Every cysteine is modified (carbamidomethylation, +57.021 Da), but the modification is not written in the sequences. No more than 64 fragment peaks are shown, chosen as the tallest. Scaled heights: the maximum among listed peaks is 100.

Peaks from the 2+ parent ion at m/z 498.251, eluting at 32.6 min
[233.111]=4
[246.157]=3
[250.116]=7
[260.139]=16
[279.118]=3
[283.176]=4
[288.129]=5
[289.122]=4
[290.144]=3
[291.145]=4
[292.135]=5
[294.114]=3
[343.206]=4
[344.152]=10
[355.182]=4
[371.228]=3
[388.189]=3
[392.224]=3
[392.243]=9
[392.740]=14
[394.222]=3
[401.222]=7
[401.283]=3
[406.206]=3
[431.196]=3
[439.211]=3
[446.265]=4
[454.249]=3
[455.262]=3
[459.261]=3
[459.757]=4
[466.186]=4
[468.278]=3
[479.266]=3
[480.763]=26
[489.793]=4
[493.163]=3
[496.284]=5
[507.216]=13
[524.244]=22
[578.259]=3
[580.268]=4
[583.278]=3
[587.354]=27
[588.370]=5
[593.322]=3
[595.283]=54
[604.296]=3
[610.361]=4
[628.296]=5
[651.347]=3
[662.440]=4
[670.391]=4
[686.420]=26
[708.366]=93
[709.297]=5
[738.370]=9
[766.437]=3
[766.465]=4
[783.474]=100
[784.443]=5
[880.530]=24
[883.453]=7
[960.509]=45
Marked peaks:
ion	m/z
y2	290.144
y4	524.244
y5	595.283
y6	708.366
b2	288.129
b3	401.222
y3-NH3	344.152
y4-NH3	507.216
y5-NH3	578.259
y7-NH3^2	439.211
b4-H2O	454.249
a2	260.139
Peptide matches: {"TWLAYADR": "firm"}
Intensity explained: 34% | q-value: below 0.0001 | Protein: Probable lipid II flippase MurJ (mviN, A0A0H3C4E4) | Position in protein: 261-268 | Taxon: Caulobacter vibrioides | Stretches of unproven order: T1-W2, Y5-A6, D7-R8
Probable second peptide in the scan: NPPVGELLR [z=2] - y3 401.283, y5 587.354, y6 686.420, y7 783.474

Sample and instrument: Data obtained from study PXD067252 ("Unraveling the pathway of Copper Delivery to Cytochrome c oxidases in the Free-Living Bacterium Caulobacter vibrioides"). Species sampled: Caulobacter vibrioides NA1000. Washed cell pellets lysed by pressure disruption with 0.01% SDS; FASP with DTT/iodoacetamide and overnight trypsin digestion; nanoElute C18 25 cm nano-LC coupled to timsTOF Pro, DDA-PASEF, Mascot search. Recorded for this sample: strain: NA1000; material: whole cells. The digest was prepared with trypsin. Tandem mass spectra were obtained on timsTOF Pro.